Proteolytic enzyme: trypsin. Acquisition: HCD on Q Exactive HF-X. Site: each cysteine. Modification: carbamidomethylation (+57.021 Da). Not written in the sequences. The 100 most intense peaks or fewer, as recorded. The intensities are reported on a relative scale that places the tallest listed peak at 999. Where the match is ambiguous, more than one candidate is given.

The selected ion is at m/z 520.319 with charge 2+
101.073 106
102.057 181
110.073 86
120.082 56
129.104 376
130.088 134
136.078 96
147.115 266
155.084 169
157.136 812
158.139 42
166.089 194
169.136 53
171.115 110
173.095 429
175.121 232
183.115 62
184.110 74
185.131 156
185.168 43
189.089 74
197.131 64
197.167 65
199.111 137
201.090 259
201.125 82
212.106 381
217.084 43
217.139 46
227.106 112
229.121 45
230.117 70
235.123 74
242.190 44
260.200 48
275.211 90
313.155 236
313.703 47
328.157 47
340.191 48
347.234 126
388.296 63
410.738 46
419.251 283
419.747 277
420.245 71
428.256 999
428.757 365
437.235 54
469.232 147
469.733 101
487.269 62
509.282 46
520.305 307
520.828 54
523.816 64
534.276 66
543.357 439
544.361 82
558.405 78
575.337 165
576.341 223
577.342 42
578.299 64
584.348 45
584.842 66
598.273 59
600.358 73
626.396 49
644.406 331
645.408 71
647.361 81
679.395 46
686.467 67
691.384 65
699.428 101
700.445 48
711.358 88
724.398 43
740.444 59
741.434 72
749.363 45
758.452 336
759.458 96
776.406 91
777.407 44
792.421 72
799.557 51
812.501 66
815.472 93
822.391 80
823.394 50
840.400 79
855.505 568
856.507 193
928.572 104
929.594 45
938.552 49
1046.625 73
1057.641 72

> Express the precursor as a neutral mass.
1038.623 Da, calculated as (m/z − 1.00728) × 2.

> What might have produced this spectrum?
1. AIPNTPVSIK: 0.99

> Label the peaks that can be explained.
y1-H2O: 129.104
y1-NH3: 130.088
y1: 147.115
a2: 157.136
a2 13C: 158.139
b2: 185.131
y2-H2O: 242.190
y2: 260.200
internal PNT: 313.155
y6-H2O 2+: 313.703
y3: 347.234
y8-H2O 2+: 419.251
y8-NH3 2+: 419.747
y8-NH3 2+ 13C: 420.245
y8 2+: 428.256
y8 2+ 13C: 428.757
internal PNTPV: 509.282
y5: 543.357
y5 13C: 544.361
y6-H2O: 626.396
y6: 644.406
y6 13C: 645.408
y7-H2O: 740.444
y7: 758.452
y7 13C: 759.458
y8: 855.505
y8 13C: 856.507

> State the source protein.
Pyrroline-5-carboxylate reductase (proC, A0AAW8RBQ0, Carnobacterium divergens), residues 116 to 125.

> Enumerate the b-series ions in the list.
b2.

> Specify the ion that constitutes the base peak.
The ion y8 2+ gives the peak at m/z 428.256; it corresponds to the last 8 residues (PNTPVSIK), charge 2+.

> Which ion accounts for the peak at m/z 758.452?
That's y7 at m/z 758.452, in other words the last 7 residues (NTPVSIK), charge 1+.